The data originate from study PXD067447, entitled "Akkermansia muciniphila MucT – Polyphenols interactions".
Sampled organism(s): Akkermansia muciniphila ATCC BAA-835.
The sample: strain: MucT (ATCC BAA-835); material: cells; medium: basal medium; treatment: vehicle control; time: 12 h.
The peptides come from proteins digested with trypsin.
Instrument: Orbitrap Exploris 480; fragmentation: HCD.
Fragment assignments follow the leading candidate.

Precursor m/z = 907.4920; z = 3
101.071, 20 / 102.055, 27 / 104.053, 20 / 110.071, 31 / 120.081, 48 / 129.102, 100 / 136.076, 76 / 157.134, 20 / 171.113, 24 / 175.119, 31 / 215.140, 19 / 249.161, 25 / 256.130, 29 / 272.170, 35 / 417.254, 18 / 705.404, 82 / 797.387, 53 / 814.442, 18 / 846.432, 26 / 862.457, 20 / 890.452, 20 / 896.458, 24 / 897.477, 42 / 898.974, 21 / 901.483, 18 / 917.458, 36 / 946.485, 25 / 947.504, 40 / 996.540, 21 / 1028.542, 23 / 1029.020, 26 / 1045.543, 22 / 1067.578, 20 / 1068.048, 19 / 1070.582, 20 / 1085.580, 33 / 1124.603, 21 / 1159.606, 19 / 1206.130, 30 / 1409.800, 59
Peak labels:
175.119 y1
417.254 y4
846.432 y7
917.458 y8
1045.543 y9
862.457 y15²⁺
171.113 b2
1028.542 y9-NH3
1159.606 y20-H2O²⁺
901.483 p-H2O³⁺
101.071 immonium Q
102.055 immonium E
104.053 immonium M
136.076 immonium Y
Best match: VATLEQLNKMYASLLKAWQDGKGR
Est. probability: 90%
Mods: none
Molecular formula: C121H198N34O35S
Calculated monoisotopic mass: 2719.4480 Da
Bonds covered: 7 of 23
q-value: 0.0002
Precursor neutral mass: 2719.454 Da
Order not shown by the fragments: V1-A2, T3-K9, M10-L15, W18-D20, G21-G23